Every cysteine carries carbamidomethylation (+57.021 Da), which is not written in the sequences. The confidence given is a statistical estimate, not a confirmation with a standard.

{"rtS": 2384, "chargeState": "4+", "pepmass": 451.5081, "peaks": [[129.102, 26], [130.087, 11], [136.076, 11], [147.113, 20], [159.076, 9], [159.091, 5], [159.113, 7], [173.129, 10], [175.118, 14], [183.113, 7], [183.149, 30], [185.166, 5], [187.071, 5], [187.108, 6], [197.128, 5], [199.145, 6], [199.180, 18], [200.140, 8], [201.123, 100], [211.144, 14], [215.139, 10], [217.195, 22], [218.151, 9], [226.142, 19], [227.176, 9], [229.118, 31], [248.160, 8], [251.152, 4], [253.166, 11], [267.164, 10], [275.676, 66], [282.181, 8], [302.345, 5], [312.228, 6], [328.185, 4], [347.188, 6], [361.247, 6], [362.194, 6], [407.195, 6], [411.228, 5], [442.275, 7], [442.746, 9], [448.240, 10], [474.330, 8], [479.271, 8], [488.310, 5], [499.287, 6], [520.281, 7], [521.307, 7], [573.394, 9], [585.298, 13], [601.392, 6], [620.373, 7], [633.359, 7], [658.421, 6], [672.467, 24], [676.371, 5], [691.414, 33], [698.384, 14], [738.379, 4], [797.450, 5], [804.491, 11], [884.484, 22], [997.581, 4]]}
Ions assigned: [(129.102, "y(1)-H2O"), (130.087, "y(1)-NH3"), (147.113, "y(1)"), (200.140, "y(2)-H2O"), (201.123, "y(2)-NH3"), (218.151, "y(2)"), (328.185, "VDL internal"), (347.188, "y(3)"), (362.194, "b(3)-H2O"), (442.746, "y(8)²⁺"), (448.240, "y(4)"), (479.271, "b(4)"), (499.287, "y(9)²⁺"), (585.298, "y(5)"), (698.384, "y(6)"), (797.450, "y(7)"), (884.484, "y(8)"), (997.581, "y(9)")]
Candidates:
1. HKNVVDLLSVIHTEAK (0.99)
Modifications: none
Precursor error: -1.0 ppm
Intensity explained: 35%
Backbone bonds with an ion: 10 of 15
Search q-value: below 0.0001
Source protein: cyclin-dependent kinase (QR46_1334, A0A132NX73)
Position in protein: 67-82
Taxon: Giardia duodenalis
Measured neutral mass: 1802.003 Da
Further peaks fit a co-eluting peptide: PLAVFNIK (2+), giving b(2) 211.144, b(3) 282.181, y(4) 521.307, y(5) 620.373, y(6) 691.414

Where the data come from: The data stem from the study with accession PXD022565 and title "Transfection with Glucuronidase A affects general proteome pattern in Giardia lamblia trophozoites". Organism of origin: Giardia duodenalis assemblage B. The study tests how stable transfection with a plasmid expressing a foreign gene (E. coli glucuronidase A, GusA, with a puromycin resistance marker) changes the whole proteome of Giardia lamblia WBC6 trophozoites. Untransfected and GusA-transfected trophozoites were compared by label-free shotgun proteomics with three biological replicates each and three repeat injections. Experimental condition: strain: WBC6; material: trophozoites; genotype: wild type (untransfected); medium: modified TYI-S-33. The digest was prepared with trypsin. The mass spectrometer used was Q Exactive HF, with HCD as the fragmentation method.